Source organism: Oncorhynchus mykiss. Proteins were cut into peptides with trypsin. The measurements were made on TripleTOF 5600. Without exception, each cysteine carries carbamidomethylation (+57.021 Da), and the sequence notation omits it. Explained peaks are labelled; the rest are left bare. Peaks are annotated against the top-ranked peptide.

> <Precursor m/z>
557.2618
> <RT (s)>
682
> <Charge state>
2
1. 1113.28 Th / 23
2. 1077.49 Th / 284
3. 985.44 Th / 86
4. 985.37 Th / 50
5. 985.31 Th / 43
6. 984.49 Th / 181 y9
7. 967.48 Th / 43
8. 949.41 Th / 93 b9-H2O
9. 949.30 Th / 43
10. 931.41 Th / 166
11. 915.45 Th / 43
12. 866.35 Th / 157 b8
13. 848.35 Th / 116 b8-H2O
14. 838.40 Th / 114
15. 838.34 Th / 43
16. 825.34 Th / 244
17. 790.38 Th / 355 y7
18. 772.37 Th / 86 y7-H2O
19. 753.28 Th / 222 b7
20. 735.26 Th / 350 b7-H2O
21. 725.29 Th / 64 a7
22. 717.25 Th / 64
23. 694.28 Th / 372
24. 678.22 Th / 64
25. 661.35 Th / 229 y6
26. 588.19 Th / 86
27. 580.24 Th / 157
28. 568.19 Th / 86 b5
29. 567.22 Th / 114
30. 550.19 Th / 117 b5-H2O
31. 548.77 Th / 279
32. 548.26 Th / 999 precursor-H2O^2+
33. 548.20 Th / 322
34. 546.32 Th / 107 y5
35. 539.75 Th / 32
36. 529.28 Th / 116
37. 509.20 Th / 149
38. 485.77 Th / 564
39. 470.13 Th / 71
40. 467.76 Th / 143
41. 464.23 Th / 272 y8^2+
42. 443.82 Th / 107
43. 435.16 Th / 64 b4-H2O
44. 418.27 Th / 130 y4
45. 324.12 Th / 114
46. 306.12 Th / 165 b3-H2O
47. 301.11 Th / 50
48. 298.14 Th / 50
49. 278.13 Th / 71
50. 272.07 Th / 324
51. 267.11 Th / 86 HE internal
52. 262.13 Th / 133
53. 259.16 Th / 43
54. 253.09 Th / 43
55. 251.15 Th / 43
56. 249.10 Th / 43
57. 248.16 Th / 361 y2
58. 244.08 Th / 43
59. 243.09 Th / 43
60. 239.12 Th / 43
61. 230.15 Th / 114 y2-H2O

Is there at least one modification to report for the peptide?
Negative.

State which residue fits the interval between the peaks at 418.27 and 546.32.
The residue mass of glutamine (Q) is 128.06, which matches the gap of 128.05.

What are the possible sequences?
EGHEDQGLTK
Posterior probability: 99%

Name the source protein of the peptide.
Polypyrimidine tract-binding protein 1 (GSONMT00072420001, A0A060WCH2), residues 467 to 476 (shared; other genes: 12).

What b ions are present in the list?
b5, b7 and b8.

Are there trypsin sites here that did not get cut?
Count: 0.

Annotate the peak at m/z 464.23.
The m/z 464.23 peak is y8^2+, meaning the last 8 residues (HEDQGLTK), charge 2+.